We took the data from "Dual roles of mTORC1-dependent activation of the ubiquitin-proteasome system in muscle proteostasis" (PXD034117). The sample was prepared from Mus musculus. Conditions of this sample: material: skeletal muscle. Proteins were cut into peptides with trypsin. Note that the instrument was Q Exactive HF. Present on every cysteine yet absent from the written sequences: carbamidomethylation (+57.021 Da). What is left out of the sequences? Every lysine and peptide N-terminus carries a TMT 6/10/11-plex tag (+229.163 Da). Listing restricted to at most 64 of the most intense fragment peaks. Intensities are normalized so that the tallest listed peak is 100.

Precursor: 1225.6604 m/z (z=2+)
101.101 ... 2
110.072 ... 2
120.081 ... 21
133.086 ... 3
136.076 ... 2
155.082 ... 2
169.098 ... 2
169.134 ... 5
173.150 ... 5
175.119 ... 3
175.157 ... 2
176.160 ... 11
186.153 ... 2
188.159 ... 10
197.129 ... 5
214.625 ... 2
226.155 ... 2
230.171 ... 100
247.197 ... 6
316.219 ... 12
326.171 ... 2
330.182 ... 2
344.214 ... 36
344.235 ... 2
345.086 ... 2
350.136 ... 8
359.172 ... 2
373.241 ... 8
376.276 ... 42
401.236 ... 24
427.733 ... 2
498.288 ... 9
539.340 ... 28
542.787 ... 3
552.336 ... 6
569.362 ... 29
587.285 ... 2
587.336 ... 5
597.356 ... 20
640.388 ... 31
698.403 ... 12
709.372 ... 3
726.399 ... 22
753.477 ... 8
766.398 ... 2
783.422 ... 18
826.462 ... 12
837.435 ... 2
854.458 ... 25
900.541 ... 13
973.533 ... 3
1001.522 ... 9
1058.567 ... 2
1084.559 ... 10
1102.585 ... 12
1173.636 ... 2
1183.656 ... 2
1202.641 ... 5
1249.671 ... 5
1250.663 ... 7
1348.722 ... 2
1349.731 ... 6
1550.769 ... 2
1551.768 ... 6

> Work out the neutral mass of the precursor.
2449.306 Da, the result of (m/z minus 1.00728) times 2.

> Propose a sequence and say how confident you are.
NGPVEGAFTVFSDFLTYK
ID confidence: secure
Alternatives: none

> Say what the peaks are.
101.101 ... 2 [?]
110.072 ... 2 [?]
120.081 ... 21 [imm F]
133.086 ... 3 [?]
136.076 ... 2 [imm Y]
155.082 ... 2 [GP internal]
169.098 ... 2 [?]
169.134 ... 5 [PV-CO internal]
173.150 ... 5 [?]
175.119 ... 3 [?]
175.157 ... 2 [?]
176.160 ... 11 [?]
186.153 ... 2 [?]
188.159 ... 10 [?]
197.129 ... 5 [PV internal]
214.625 ... 2 [?]
226.155 ... 2 [?]
230.171 ... 100 [intact tag]
247.197 ... 6 [?]
316.219 ... 12 [a1]
326.171 ... 2 [PVE internal]
330.182 ... 2 [?]
344.214 ... 36 [b1]
344.235 ... 2 [?]
345.086 ... 2 [?]
350.136 ... 8 [FSD internal]
359.172 ... 2 [?]
373.241 ... 8 [a2]
376.276 ... 42 [y1]
401.236 ... 24 [b2]
427.733 ... 2 [?]
498.288 ... 9 [b3]
539.340 ... 28 [y2]
542.787 ... 3 [?]
552.336 ... 6 [?]
569.362 ... 29 [a4]
587.285 ... 2 [?]
587.336 ... 5 [?]
597.356 ... 20 [b4]
640.388 ... 31 [y3]
698.403 ... 12 [a5]
709.372 ... 3 [b5-NH3]
726.399 ... 22 [b5]
753.477 ... 8 [y4]
766.398 ... 2 [b6-NH3]
783.422 ... 18 [b6]
826.462 ... 12 [a7]
837.435 ... 2 [b7-NH3]
854.458 ... 25 [b7]
900.541 ... 13 [y5]
973.533 ... 3 [a8]
1001.522 ... 9 [b8]
1058.567 ... 2 [?]
1084.559 ... 10 [b9-H2O]
1102.585 ... 12 [b9]
1173.636 ... 2 [?]
1183.656 ... 2 [?]
1202.641 ... 5 [?]
1249.671 ... 5 [y8]
1250.663 ... 7 [?]
1348.722 ... 2 [b11]
1349.731 ... 6 [?]
1550.769 ... 2 [b13]
1551.768 ... 6 [?]

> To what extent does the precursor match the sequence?
Error in ppm: +5.2 (calculated m/z 1225.6540).

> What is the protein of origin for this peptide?
Cathepsin B (Ctsb, P10605), residues 246 to 263.

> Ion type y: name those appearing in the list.
y1, y2, y3, y4, y5 and y8.